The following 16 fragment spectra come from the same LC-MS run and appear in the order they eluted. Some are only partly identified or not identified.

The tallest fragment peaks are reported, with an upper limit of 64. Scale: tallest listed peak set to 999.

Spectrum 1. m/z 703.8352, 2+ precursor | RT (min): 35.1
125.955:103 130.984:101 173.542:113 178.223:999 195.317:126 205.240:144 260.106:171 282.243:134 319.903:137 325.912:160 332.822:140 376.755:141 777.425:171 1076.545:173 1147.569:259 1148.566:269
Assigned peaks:
y9: 1076.545
y10: 1147.569
b2: 260.106
y10 iso1: 1148.566
ID: MQANNAK(gg)AMSAR (0.60)

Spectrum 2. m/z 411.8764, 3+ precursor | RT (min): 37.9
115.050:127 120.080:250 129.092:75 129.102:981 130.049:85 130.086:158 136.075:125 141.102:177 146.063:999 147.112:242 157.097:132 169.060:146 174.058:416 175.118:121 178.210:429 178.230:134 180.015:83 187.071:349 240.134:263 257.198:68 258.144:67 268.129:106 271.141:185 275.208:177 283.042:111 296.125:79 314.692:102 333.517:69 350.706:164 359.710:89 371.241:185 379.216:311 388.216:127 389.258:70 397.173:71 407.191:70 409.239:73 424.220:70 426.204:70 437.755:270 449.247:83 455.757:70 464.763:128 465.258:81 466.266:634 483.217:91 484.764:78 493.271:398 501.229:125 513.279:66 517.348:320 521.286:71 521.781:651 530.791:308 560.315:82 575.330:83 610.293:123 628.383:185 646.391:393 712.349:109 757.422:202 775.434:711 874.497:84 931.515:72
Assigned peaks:
y1: 147.112
y2: 275.208
y3: 517.348
y4: 646.391
y5: 775.434
y5²⁺: 388.216
y6: 874.497
y6²⁺: 437.755
y7: 931.515
y7²⁺: 466.266
y8²⁺: 530.791
b1: 174.058
y1-H2O: 129.102
y1-NH3: 130.086
y2-H2O: 257.198
y4-H2O: 628.383
y4-H2O²⁺: 314.692
y5-H2O: 757.422
y5-H2O²⁺: 379.216
y8-H2O²⁺: 521.781
a1: 146.063
internal GV: 157.097
internal EG-H2O: 169.060
internal EG: 187.071
internal K(gg)K: 371.241
internal EEK(gg): 501.229
ID: (ac)-MEGVEEK(gg)KK (0.85) / (ac)-MEGVEEKK(gg)K (0.15)
Formula: C51H88N14O19S | Order not fixed by the main ion series: none

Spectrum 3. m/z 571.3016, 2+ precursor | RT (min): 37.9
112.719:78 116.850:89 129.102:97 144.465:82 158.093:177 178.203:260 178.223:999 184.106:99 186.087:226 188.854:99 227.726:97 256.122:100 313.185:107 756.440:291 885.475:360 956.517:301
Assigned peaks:
y5: 756.440
y6: 885.475
y7: 956.517
b2: 186.087
a2: 158.093
ID: NAAEELK(gg)PR (0.90)
Formula: C47H80N16O17 | Order not fixed by the main ion series: N1-A2, E5-R9

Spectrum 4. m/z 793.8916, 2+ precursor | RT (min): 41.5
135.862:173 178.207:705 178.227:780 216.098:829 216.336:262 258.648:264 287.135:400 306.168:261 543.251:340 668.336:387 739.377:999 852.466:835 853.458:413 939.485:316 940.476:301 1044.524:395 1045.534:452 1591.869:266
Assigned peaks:
y3: 306.168
y9: 1044.524
b2: 216.098
b3: 287.135
b5: 543.251
internal PQK(gg)EA: 668.336
internal PQK(gg)EAA: 739.377
y9 iso1: 1045.534
ID: SQAQQPQK(gg)EAALSS (0.90)
Formula: C64H107N21O26 | Order not fixed by the main ion series: S1-Q2, P6-A11, L12-S14

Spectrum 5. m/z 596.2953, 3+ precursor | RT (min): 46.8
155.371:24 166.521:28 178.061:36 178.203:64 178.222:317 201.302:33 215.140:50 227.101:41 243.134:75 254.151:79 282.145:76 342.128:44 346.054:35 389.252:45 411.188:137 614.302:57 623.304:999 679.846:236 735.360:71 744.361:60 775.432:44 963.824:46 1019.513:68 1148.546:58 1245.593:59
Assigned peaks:
y2: 389.252
y5: 775.432
y7: 1019.513
y8: 1148.546
y9: 1245.593
y9²⁺: 623.304
y10²⁺: 679.846
y11²⁺: 744.361
y9-H2O²⁺: 614.302
y11-H2O²⁺: 735.360
b3-H2O: 282.145
b4-H2O: 411.188
internal LE-CO: 215.140
internal PE: 227.101
internal LE: 243.134
internal PED: 342.128
ID: EGLELPEDEEEKK(gg)K (0.90) / EGLELPEDEEEKKK(gg) (0.05)
Formula: C75H123N19O31 | Order not fixed by the main ion series: E1-L3, D8-E9, E10-K12, K13-K14

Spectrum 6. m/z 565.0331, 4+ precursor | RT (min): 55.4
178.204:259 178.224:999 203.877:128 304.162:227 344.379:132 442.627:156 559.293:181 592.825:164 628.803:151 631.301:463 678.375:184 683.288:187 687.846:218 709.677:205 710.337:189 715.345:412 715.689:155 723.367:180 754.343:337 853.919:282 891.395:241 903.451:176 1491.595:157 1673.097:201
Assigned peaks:
y2: 304.162
y5: 683.288
y6: 754.343
y7: 891.395
y9²⁺: 631.301
y10²⁺: 687.846
y11²⁺: 723.367
y13²⁺: 853.919
y14²⁺: 903.451
y17³⁺: 715.345
ID: LSNHVFNALK(gg)QHAYSEER (0.99)
Formula: C98H149N31O31 | Order not fixed by the main ion series: S2-H4, F6-N7, K10-Q11, Y14-E16, E17-R18

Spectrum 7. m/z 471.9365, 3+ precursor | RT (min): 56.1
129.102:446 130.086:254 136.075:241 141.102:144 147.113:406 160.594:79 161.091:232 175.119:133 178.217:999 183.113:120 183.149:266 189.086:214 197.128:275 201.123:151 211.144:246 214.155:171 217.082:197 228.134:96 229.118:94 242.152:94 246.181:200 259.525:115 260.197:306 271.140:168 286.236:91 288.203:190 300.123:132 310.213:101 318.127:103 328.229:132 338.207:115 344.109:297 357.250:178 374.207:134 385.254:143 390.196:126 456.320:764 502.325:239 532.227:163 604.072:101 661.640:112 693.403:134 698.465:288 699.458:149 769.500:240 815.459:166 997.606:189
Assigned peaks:
y1: 147.113
y2: 246.181
y4: 456.320
y5: 698.465
y6: 769.500
y6²⁺: 385.254
y8: 997.606
b2: 189.086
b3: 318.127
b5: 532.227
y1-H2O: 129.102
y1-NH3: 130.086
b3-H2O: 300.123
a2: 161.091
internal PLV: 310.213
ID: TSEVDLAK(gg)PLVK (0.99)
Formula: C62H108N16O21 | Order not fixed by the main ion series: T1-S2, P9-L10

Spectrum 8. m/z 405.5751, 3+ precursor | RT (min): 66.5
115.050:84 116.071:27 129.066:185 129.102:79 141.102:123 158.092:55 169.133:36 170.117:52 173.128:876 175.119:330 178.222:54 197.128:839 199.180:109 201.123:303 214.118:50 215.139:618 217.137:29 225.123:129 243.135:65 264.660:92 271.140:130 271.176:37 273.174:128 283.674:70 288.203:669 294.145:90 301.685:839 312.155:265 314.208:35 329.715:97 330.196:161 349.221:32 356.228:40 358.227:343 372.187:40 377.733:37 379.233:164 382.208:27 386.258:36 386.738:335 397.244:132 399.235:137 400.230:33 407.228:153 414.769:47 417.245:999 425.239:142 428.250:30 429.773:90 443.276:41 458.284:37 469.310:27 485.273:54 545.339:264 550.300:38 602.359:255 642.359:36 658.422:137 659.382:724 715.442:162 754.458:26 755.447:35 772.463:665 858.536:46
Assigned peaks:
y1: 175.119
y2: 288.203
y3: 417.245
y4: 659.382
y4²⁺: 330.196
y5: 772.463
y5²⁺: 386.738
y6²⁺: 443.276
b2: 243.135
y1-NH3: 158.092
y2-NH3: 271.176
y3-H2O: 399.235
y4-NH3: 642.359
y5-H2O: 754.458
y5-NH3: 755.447
y5-H2O²⁺: 377.733
b2-H2O: 225.123
b3-H2O: 312.155
b4-H2O: 425.239
a2: 215.139
internal IS-CO: 173.128
internal IS: 201.123
internal ISL: 314.208
internal LK(gg): 356.228
internal K(gg)E: 372.187
internal LLK(gg): 469.310
internal LK(gg)E: 485.273
ID: EISLLK(gg)ELR (0.99)
Formula: C53H95N15O17 | Order not fixed by the main ion series: E1-I2

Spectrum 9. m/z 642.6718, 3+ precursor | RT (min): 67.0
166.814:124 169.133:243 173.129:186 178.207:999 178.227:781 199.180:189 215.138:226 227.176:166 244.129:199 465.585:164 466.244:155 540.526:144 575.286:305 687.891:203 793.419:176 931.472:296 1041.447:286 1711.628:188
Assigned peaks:
y5: 575.286
y7: 931.472
y7²⁺: 466.244
y13²⁺: 793.419
ID: SGPVILADEIK(gg)NPAMEK (0.60)

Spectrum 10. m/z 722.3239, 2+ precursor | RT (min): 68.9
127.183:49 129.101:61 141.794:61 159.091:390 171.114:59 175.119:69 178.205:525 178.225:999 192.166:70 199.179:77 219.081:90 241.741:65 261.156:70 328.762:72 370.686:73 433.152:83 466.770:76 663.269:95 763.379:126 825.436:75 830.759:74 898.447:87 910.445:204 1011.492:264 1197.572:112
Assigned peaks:
y2: 261.156
y5: 763.379
y6: 910.445
y7: 1011.492
y8: 1197.572
b3: 433.152
y1-H2O: 129.101
a2: 219.081
immonium W: 159.091
ID: DMWTFMK(gg)ENK (0.95)
Formula: C63H94N16O19S2 | Order not fixed by the main ion series: D1-M2, M6-E8, N9-K10

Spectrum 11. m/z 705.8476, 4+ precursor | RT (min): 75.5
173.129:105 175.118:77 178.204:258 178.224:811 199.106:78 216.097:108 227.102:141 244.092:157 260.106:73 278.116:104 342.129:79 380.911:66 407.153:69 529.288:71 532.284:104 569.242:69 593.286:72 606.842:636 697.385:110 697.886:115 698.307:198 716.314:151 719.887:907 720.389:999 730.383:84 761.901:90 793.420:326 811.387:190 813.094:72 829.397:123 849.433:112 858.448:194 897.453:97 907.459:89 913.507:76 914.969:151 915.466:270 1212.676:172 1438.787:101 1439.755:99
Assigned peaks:
y1: 175.118
y4: 532.284
y9: 1212.676
y9²⁺: 606.842
y11: 1438.787
y11²⁺: 719.887
y12²⁺: 793.420
y12³⁺: 529.288
y14²⁺: 914.969
b6: 716.314
b7: 829.397
y13-NH3²⁺: 849.433
b3-NH3: 342.129
b6-H2O: 698.307
b7-H2O: 811.387
internal NE-CO: 216.097
internal PE: 227.102
internal NE: 244.092
internal YN: 278.116
y11²⁺ iso1: 720.389
y14²⁺ iso1: 915.466
ID: QETEVELYNEFPEPIK(gg)LDKNDR (0.85) / QETEVELYNEFPEPIKLDK(gg)NDR (0.05)
Formula: C123H190N32O44 | Order not fixed by the main ion series: Q1-E6, N9-E10, P12-E13, P14-D18, K19-D21

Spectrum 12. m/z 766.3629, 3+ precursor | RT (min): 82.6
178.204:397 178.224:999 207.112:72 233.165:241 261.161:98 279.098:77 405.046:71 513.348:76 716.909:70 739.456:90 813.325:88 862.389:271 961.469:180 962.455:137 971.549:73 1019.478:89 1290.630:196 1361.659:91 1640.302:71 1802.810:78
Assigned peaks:
y7: 862.389
y8: 961.469
y10: 1290.630
y11: 1361.659
y14: 1802.810
b2: 261.161
a2: 233.165
ID: LFSFYDYASK(gg)VNEESLDR (0.90)
Formula: C103H149N25O35 | Order not fixed by the main ion series: L1-F2, S3-F4, Y5-Y7, S9-K10, N12-R18

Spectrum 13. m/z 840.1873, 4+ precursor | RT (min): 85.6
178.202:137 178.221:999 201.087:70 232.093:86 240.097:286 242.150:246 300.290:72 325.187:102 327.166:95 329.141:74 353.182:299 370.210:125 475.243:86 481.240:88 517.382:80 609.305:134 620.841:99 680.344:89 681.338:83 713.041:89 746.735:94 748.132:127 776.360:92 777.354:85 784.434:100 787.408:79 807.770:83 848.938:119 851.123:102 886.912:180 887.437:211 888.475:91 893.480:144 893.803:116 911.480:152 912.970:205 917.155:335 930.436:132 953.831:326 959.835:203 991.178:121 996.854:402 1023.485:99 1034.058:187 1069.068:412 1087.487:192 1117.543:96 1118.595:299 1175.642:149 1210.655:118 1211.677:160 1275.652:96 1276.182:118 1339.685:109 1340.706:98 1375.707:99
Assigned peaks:
y17²⁺: 1069.068
y17³⁺: 713.041
y18²⁺: 1118.595
y20²⁺: 1210.655
y22²⁺: 1339.685
y22³⁺: 893.480
y23³⁺: 917.155
y24³⁺: 959.835
b2: 240.097
b3: 353.182
b4: 481.240
b5: 609.305
b6: 680.344
b20³⁺: 787.408
b15-H2O²⁺: 887.437
a3: 325.187
internal QLQ: 370.210
ID: (pyro)-QQLQQAEEALVAK(gg)QEVIDKLKEEAEQHK (0.30) / (pyro)-QQLQQAEEALVAKQEVIDKLK(gg)EEAEQHK (0.30) / (pyro)-QQLQQAEEALVAKQEVIDK(gg)LKEEAEQHK (0.15) / (pyro)-QQLQQAEEALVAKQEVIDKLKEEAEQHK(gg) (0.10)

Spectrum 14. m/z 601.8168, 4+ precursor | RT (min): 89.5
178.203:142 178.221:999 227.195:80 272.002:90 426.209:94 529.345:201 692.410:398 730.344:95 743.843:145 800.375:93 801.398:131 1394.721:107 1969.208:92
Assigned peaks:
y4: 529.345
y5: 692.410
b11²⁺: 743.843
b12²⁺: 800.375
ID: C(cam)QK(gg)LTDDHVQFLIYQILR (0.60)

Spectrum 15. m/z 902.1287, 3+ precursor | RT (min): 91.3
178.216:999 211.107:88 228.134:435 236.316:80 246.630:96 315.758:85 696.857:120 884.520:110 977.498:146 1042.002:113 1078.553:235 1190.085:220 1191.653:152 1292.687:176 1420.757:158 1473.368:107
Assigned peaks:
y7: 977.498
y8: 1078.553
y9: 1191.653
y10: 1292.687
y11: 1420.757
b2: 228.134
b2-NH3: 211.107
ID: LNVGGALYYTTMQTLTK(gg)QDTMLK (0.90)
Formula: C118H194N30O38S2 | Order not fixed by the main ion series: L1-N2, V3-M12, K17-K23

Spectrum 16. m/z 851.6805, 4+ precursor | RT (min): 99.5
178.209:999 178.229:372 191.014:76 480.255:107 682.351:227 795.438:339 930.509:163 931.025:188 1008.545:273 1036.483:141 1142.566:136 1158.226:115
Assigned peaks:
y4: 480.255
y6: 682.351
y7: 795.438
y9: 1008.545
y16²⁺: 930.509
b9-H2O: 1036.483
ID: IMDHVEESLC(cam)SAATPK(gg)VTQALNVLTTTFGR (0.60)

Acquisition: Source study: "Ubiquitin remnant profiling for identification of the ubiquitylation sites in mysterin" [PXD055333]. Material from Homo sapiens was analysed. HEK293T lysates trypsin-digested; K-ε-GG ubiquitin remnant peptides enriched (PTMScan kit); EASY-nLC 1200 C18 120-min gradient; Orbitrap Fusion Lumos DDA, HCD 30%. Recorded for this sample: strain: HEK293T; material: cells; genotype: mysterin wild type overexpression; extract: K-ε-GG ubiquitin remnant peptide enrichment. Proteolysis: trypsin. Fragmentation: HCD; instrument: Orbitrap Fusion Lumos.